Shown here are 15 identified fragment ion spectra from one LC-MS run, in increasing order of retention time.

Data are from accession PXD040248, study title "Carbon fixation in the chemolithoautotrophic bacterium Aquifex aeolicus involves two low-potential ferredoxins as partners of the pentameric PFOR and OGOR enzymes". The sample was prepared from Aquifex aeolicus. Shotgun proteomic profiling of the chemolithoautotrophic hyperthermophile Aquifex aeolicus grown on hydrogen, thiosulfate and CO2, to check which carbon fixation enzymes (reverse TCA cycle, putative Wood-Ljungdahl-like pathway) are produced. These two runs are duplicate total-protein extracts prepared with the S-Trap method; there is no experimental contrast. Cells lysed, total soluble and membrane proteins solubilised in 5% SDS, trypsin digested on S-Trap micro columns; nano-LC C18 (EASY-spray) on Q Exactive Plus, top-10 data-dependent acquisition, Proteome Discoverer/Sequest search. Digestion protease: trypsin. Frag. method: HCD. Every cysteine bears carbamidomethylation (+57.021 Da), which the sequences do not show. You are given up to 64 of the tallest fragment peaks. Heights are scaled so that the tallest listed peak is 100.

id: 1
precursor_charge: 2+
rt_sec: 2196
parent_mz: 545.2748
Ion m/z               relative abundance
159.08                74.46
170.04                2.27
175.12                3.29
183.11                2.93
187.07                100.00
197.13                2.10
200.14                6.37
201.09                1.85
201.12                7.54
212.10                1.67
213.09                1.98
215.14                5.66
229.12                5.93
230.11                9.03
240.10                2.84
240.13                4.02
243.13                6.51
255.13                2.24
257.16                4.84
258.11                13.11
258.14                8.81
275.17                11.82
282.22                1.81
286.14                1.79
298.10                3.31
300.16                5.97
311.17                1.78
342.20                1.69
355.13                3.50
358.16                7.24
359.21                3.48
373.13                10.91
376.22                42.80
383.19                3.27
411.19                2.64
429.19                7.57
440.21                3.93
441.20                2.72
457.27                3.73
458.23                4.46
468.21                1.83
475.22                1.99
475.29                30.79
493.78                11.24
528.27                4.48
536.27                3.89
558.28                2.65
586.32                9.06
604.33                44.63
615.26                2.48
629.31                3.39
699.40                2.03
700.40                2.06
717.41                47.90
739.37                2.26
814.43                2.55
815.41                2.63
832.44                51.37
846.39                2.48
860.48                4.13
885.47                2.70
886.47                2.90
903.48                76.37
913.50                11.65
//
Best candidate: GEADLEVTQK
Estimated confidence: 0.99
Not ruled out: nothing close
PTMs: none
Matched intensity: 87%
Taxon: Aquifex aeolicus
Labelled peaks: 275.17 = y2, 376.22 = y3, 475.29 = y4, 604.33 = y5, 717.41 = y6, 359.21 = y6²⁺, 832.44 = y7, 903.48 = y8, 187.07 = b2, 258.11 = b3, 373.13 = b4, 615.26 = b6, 257.16 = y2-H2O, 258.14 = y2-NH3, 586.32 = y5-H2O, 699.40 = y6-H2O, 814.43 = y7-H2O, 815.41 = y7-NH3, 885.47 = y8-H2O, 240.10 = b3-H2O, 355.13 = b4-H2O, 468.21 = b5-H2O, 159.08 = a2, 230.11 = a3, 536.27 = prec-H2O²⁺, 183.11 = int. VT-H2O, 201.09 = int. EA, 201.12 = int. VT, 215.14 = int. LE-CO, 229.12 = int. DL, 243.13 = int. LE, 300.16 = int. ADL, 342.20 = int. LEV, 358.16 = int. DLE, 429.19 = int. EADL, 458.23 = int. EVTQ, 886.47 = y8-H2O isotope

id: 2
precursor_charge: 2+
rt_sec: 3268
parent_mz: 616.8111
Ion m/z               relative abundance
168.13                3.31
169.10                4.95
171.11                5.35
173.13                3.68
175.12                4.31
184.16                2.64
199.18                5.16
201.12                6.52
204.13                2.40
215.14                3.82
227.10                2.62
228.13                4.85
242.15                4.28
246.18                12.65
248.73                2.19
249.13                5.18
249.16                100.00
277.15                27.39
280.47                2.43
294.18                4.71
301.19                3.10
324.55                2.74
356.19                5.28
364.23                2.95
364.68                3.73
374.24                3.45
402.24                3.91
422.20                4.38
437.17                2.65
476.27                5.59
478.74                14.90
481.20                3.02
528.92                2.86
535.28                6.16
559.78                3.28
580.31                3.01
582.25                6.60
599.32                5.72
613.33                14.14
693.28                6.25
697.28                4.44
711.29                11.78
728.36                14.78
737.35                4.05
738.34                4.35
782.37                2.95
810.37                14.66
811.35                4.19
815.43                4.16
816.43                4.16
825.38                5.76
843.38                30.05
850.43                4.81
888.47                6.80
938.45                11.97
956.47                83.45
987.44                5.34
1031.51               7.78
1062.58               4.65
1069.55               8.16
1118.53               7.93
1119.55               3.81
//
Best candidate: YILDDHTEVK
Estimated confidence: 0.99
Not ruled out: nothing close
PTMs: none
Matched intensity: 62%
Taxon: Aquifex aeolicus
Labelled peaks: 246.18 = y2, 476.27 = y4, 613.33 = y5, 728.36 = y6, 364.68 = y6²⁺, 843.38 = y7, 422.20 = y7²⁺, 956.47 = y8, 478.74 = y8²⁺, 1069.55 = y9, 535.28 = y9²⁺, 277.15 = b2, 987.44 = b8, 825.38 = y7-H2O, 938.45 = y8-H2O, 249.16 = a2

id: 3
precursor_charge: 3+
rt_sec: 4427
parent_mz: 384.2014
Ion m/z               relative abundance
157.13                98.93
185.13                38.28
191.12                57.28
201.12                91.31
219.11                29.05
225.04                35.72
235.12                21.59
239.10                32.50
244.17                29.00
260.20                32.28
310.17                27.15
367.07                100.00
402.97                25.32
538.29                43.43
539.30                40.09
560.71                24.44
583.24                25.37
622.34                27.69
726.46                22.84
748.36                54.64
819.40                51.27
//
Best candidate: FALASEFHTK
Estimated confidence: 0.90
Not ruled out: nothing close
PTMs: none
Matched intensity: 21%
Taxon: Aquifex aeolicus
Labelled peaks: 748.36 = y6, 819.40 = y7, 219.11 = b2, 191.12 = a2

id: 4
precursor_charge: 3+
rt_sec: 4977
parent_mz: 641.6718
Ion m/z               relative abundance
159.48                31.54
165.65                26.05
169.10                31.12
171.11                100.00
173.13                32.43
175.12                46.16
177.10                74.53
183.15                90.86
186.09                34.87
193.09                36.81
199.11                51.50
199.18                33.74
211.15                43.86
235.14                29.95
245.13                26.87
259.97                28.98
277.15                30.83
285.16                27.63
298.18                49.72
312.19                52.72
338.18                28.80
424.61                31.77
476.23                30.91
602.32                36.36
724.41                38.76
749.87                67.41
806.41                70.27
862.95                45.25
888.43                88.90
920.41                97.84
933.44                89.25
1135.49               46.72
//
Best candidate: TPIILIHSQPTMDSQNK
Estimated confidence: 0.90
Not ruled out: nothing close
PTMs: none
Matched intensity: 36%
Taxon: Aquifex aeolicus
Labelled peaks: 920.41 = y8, 1135.49 = y10, 749.87 = y13²⁺, 806.41 = y14²⁺, 862.95 = y15²⁺, 199.11 = b2, 312.19 = b3, 171.11 = a2, 338.18 = int. IHS

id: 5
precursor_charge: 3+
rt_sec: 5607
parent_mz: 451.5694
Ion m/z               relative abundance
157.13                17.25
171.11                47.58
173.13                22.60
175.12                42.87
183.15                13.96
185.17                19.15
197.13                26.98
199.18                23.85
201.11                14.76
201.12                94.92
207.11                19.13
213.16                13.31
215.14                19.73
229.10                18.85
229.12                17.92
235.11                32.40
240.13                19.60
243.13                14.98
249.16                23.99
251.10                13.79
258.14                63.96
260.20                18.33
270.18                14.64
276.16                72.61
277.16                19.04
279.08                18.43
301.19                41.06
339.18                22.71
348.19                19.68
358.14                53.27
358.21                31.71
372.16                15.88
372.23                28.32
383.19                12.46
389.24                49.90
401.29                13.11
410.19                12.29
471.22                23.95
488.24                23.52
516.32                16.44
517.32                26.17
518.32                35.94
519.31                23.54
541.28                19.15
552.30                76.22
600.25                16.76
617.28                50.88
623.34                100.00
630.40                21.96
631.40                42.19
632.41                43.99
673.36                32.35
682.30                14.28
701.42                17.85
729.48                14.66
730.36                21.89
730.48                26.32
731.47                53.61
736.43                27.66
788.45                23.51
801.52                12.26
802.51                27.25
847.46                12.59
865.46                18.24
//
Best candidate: KMPMELAYIEK
Estimated confidence: 0.99
Not ruled out: nothing close
PTMs: none
Matched intensity: 33%
Taxon: Aquifex aeolicus
Labelled peaks: 276.16 = y2, 389.24 = y3, 552.30 = y4, 623.34 = y5, 736.43 = y6, 488.24 = b4, 617.28 = b5, 730.36 = b6, 258.14 = y2-H2O, 847.46 = y7-H2O, 339.18 = b3-H2O, 600.25 = b5-NH3, 348.19 = int. LAY, 358.14 = int. PME

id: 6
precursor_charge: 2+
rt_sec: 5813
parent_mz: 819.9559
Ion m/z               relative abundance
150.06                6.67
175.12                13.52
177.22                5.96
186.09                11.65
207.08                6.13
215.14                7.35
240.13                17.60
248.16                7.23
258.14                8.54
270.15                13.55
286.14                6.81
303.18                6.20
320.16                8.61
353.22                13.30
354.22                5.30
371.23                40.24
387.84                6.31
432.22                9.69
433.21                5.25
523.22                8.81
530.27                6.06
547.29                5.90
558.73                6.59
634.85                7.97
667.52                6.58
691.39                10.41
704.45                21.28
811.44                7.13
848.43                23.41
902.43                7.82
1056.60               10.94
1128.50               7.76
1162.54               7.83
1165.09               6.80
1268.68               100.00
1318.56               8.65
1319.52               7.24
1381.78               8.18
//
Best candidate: KEIPDAEVVLIEQR
Estimated confidence: 0.90
Not ruled out: nothing close
PTMs: none
Matched intensity: 55%
Taxon: Aquifex aeolicus
Labelled peaks: 175.12 = y1, 303.18 = y2, 432.22 = y3, 1056.60 = y9, 1268.68 = y11, 634.85 = y11²⁺, 1381.78 = y12, 691.39 = y12²⁺, 258.14 = b2, 371.23 = b3, 240.13 = b2-H2O, 353.22 = b3-H2O, 433.21 = b8-NH3²⁺, 811.44 = prec-NH3²⁺

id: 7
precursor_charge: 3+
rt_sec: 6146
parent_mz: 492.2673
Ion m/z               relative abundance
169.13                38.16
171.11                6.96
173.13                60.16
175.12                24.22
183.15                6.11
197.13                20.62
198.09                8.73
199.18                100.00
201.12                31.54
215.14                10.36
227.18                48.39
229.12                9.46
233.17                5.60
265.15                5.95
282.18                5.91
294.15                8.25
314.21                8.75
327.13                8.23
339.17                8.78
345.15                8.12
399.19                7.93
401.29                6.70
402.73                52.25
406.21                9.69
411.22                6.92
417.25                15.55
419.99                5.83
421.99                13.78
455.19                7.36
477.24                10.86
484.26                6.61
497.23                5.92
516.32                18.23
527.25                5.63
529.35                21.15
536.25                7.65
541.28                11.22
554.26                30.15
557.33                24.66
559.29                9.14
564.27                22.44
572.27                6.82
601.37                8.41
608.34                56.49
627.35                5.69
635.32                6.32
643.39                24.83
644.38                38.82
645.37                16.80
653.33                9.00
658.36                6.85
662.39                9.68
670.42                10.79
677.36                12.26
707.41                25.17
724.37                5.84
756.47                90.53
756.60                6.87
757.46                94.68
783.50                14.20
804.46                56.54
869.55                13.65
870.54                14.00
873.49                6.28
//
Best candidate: GGTEVAGVPVFNTVK
Estimated confidence: 0.90
Not ruled out: nothing close
PTMs: none
Matched intensity: 21%
Taxon: Aquifex aeolicus
Labelled peaks: 608.34 = y5, 707.41 = y6, 804.46 = y7, 402.73 = y7²⁺, 572.27 = b7, 198.09 = b3-H2O, 327.13 = b4-H2O, 497.23 = b6-H2O, 554.26 = b7-H2O, 653.33 = b8-H2O, 559.29 = int. PVFNT
Likely also present: IIINQLIR (2+), giving 175.12 = y1, 227.18 = b2, 401.29 = y3, 529.35 = y4, 643.39 = y5, 756.47 = y6, 869.55 = y7

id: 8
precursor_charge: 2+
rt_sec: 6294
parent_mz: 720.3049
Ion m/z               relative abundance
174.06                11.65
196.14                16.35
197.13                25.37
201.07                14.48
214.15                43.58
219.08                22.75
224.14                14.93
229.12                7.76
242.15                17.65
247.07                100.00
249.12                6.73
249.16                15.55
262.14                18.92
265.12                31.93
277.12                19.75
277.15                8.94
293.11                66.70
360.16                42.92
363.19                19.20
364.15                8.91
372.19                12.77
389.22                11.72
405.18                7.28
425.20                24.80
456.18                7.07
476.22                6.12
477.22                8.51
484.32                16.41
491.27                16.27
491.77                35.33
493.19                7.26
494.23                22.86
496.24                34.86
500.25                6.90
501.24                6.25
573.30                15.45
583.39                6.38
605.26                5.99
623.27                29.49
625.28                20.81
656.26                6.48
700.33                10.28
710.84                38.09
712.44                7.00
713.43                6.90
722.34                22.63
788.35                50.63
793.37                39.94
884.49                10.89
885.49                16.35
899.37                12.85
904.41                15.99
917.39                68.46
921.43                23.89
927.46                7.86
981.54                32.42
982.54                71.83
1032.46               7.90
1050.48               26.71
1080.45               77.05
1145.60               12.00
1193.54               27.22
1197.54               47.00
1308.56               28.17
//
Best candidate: MDLYEYEAYDK
Estimated confidence: 0.99
Not ruled out: nothing close
PTMs: none
Matched intensity: 37%
Taxon: Aquifex aeolicus
Labelled peaks: 262.14 = y2, 425.20 = y3, 496.24 = y4, 625.28 = y5, 788.35 = y6, 917.39 = y7, 1080.45 = y8, 1193.54 = y9, 1308.56 = y10, 247.07 = b2, 360.16 = b3, 899.37 = y7-H2O, 219.08 = a2, 364.15 = int. YEA, 493.19 = int. EYEA
Likely also present: YEYPGDEVPVIR (2+), giving 293.11 = b2, 456.18 = b3, 484.32 = y4, 583.39 = y5, 981.54 = y9

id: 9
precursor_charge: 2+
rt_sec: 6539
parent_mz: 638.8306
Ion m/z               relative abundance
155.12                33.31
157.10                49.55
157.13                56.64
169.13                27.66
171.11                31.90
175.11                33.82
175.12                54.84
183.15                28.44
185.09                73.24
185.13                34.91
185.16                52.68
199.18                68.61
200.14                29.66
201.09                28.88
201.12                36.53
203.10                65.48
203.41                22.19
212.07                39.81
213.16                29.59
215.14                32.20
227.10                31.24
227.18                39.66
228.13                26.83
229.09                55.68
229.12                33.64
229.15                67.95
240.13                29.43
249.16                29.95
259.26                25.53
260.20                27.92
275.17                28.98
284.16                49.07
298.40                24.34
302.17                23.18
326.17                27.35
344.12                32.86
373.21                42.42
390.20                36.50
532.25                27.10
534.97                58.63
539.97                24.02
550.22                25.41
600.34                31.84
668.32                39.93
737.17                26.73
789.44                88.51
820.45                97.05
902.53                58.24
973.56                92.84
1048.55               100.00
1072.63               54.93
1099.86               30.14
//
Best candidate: NNDLGIFIAGDK
Estimated confidence: 0.90
Not ruled out: nothing close
PTMs: none
Matched intensity: 18%
Taxon: Aquifex aeolicus
Labelled peaks: 390.20 = y4, 820.45 = y8, 1048.55 = y10, 229.09 = b2, 344.12 = b3, 373.21 = y7-H2O²⁺, 212.07 = b2-NH3

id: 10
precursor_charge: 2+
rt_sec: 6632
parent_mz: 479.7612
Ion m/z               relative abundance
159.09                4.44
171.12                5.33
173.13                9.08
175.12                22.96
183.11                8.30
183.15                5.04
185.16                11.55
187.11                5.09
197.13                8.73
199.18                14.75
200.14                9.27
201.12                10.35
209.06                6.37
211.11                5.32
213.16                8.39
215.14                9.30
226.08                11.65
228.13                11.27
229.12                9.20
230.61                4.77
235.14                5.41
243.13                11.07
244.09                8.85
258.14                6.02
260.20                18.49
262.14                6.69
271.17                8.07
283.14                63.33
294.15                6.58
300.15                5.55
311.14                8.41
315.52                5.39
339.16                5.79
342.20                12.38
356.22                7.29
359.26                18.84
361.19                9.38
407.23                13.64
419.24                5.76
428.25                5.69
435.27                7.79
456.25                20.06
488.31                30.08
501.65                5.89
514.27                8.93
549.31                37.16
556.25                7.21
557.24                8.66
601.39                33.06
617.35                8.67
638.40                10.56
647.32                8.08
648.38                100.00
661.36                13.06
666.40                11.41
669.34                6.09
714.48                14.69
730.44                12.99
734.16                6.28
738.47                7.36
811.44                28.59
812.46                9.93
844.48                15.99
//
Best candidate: FYVNFIR
Estimated confidence: 0.99
Not ruled out: nothing close
PTMs: none
Matched intensity: 35%
Taxon: Aquifex aeolicus
Labelled peaks: 175.12 = y1, 435.27 = y3, 549.31 = y4, 648.38 = y5, 811.44 = y6, 311.14 = b2, 271.17 = y2-NH3, 283.14 = a2, 361.19 = int. VNF

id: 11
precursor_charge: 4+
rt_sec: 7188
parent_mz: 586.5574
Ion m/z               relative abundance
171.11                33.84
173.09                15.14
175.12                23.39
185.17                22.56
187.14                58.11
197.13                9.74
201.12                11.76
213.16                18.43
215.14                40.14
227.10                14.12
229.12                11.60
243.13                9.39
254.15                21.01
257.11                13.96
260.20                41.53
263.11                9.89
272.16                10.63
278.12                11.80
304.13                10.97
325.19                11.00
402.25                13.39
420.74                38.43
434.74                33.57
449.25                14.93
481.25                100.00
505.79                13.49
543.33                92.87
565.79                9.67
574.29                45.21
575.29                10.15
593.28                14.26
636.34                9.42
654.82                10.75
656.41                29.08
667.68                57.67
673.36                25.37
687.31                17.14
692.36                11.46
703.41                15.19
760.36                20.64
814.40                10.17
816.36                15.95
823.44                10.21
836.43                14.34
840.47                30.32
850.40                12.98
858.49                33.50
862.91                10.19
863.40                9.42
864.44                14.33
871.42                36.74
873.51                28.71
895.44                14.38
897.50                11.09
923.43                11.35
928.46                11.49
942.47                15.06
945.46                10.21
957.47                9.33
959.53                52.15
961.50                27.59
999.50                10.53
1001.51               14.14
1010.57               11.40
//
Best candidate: GLTAPEEHTHFLHGLLTNDIK
Estimated confidence: 0.90
Not ruled out: nothing close
PTMs: none
Matched intensity: 18%
Taxon: Aquifex aeolicus
Labelled peaks: 260.20 = y2, 703.41 = y6, 873.51 = y8, 1010.57 = y9, 505.79 = y9²⁺, 823.44 = y14²⁺, 667.68 = y17³⁺, 171.11 = b2, 272.16 = b3, 254.15 = b3-H2O, 325.19 = b4-H2O

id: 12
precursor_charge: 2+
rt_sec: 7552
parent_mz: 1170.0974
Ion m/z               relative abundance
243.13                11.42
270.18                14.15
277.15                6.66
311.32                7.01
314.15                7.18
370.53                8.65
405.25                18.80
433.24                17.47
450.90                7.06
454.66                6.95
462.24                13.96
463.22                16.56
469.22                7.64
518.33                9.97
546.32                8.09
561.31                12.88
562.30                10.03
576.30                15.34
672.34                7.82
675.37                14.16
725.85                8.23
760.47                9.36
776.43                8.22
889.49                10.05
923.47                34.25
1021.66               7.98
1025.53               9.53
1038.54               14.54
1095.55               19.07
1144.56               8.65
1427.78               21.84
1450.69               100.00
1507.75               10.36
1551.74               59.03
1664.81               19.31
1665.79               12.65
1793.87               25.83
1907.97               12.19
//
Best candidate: LVGYIEITPEEATPHQVWEK
Estimated confidence: 0.99
Not ruled out: nothing close
PTMs: none
Matched intensity: 69%
Taxon: Aquifex aeolicus
Labelled peaks: 462.24 = y3, 561.31 = y4, 923.47 = y7, 1095.55 = y9, 1450.69 = y12, 725.85 = y12²⁺, 1551.74 = y13, 1664.81 = y14, 1793.87 = y15, 270.18 = b3, 433.24 = b4, 546.32 = b5, 675.37 = b6, 889.49 = b8, 672.34 = y5-NH3, 405.25 = a4, 518.33 = a5, 243.13 = int. IE, 463.22 = int. GYIE

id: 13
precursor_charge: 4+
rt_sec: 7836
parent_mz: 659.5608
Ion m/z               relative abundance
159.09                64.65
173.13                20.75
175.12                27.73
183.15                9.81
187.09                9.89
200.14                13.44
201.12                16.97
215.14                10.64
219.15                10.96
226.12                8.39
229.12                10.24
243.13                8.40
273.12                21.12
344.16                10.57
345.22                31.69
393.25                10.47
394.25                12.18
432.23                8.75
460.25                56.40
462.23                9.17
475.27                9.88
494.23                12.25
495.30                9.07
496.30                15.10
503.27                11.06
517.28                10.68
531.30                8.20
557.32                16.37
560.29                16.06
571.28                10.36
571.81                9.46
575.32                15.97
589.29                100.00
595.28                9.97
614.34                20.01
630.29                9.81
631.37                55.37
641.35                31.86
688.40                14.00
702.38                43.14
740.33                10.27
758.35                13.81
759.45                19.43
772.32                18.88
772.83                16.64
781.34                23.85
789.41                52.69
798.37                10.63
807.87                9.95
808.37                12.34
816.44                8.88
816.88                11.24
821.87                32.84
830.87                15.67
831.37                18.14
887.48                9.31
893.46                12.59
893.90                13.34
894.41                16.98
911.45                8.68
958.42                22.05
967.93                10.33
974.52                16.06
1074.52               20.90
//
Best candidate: NIEHTYPYFHDGSVWSLEDAVR
Estimated confidence: 0.99
Not ruled out: nothing close
PTMs: none
Matched intensity: 52%
Taxon: Aquifex aeolicus
Labelled peaks: 175.12 = y1, 345.22 = y3, 460.25 = y4, 589.29 = y5, 702.38 = y6, 789.41 = y7, 494.23 = b4, 595.28 = b5, 758.35 = b6, 781.34 = b13²⁺, 830.87 = b14²⁺, 571.28 = y5-H2O, 740.33 = b6-H2O, 772.83 = b13-NH3²⁺, 821.87 = b14-H2O²⁺, 958.42 = b16-H2O²⁺, 200.14 = a2, 173.13 = int. SL-CO, 201.12 = int. SL, 215.14 = int. IE-CO, 243.13 = int. IE, 159.09 = immonium W, 831.37 = b14²⁺ isotope

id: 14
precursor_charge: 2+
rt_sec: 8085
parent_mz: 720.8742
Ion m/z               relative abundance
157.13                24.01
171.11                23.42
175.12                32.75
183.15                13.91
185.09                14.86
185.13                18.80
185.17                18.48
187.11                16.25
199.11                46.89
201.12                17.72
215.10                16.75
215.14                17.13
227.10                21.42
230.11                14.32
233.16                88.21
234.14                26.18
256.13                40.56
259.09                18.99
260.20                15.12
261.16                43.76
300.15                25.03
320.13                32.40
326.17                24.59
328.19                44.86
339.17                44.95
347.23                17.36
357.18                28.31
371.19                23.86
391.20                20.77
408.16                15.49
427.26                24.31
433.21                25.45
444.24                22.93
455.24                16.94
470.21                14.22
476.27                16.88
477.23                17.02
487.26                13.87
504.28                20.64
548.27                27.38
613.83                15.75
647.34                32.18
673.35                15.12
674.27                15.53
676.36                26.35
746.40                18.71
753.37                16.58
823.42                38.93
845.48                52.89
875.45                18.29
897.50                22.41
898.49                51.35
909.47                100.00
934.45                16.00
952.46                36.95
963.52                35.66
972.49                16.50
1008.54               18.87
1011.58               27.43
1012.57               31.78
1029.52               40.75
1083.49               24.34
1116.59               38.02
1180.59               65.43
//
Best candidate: LFGDVPM[Oxidation]YIELK
Estimated confidence: 0.90
Not ruled out: nothing close
PTMs: oxidation on M7
Matched intensity: 29%
Taxon: Aquifex aeolicus
Labelled peaks: 260.20 = y2, 909.47 = y7, 455.24 = y7²⁺, 1008.54 = y8, 1180.59 = y10, 261.16 = b2, 433.21 = b4, 845.48 = y7-CH4SO, 1116.59 = y10-CH4SO, 233.16 = a2, 320.13 = int. FGD, 408.16 = int. PM[Oxidation]Y
Likely also present: FTM[Oxidation]FMPSFQGPEVVASAGDK (3+), giving 477.23 = y5, 548.27 = y6, 674.27 = b5, 746.40 = y8, 875.45 = y9, 972.49 = y10, 1029.52 = y11

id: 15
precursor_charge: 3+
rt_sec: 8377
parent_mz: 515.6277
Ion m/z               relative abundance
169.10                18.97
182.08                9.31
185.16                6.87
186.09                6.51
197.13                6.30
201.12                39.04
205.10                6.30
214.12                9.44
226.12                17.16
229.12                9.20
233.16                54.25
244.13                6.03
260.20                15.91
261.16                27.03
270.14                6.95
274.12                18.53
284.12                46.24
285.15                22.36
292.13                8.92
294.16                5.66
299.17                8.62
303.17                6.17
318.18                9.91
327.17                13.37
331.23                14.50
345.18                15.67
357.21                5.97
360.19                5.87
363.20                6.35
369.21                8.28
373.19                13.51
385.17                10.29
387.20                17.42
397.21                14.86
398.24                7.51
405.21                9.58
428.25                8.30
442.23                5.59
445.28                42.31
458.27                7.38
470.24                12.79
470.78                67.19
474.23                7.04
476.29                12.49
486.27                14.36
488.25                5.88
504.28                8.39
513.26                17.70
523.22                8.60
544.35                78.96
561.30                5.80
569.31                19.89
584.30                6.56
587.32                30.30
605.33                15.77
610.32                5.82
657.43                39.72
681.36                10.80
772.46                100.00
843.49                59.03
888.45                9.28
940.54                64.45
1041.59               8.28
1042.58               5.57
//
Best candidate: LFGSVTPADIVNALK
Estimated confidence: 0.99
Not ruled out: nothing close
PTMs: none
Matched intensity: 84%
Taxon: Aquifex aeolicus
Labelled peaks: 260.20 = y2, 331.23 = y3, 445.28 = y4, 544.35 = y5, 657.43 = y6, 772.46 = y7, 843.49 = y8, 940.54 = y9, 470.78 = y9²⁺, 1041.59 = y10, 261.16 = b2, 318.18 = b3, 405.21 = b4, 504.28 = b5, 605.33 = b6, 888.45 = b9, 428.25 = y4-NH3, 387.20 = b4-H2O, 486.27 = b5-H2O, 587.32 = b6-H2O, 233.16 = a2, 476.29 = a5, 169.10 = int. PA, 186.09 = int. NA, 201.12 = int. VT, 205.10 = int. FG, 214.12 = int. VN, 226.12 = int. GSV-H2O, 229.12 = int. DI, 244.13 = int. GSV, 270.14 = int. TPA, 274.12 = int. FGS-H2O, 284.12 = int. PAD, 285.15 = int. VNA, 292.13 = int. FGS, 299.17 = int. NAL, 345.18 = int. GSVT, 369.21 = int. VTPA, 385.17 = int. TPAD, 397.21 = int. PADI, 398.24 = int. IVNA, 442.23 = int. DIVN, 610.32 = int. PADIVN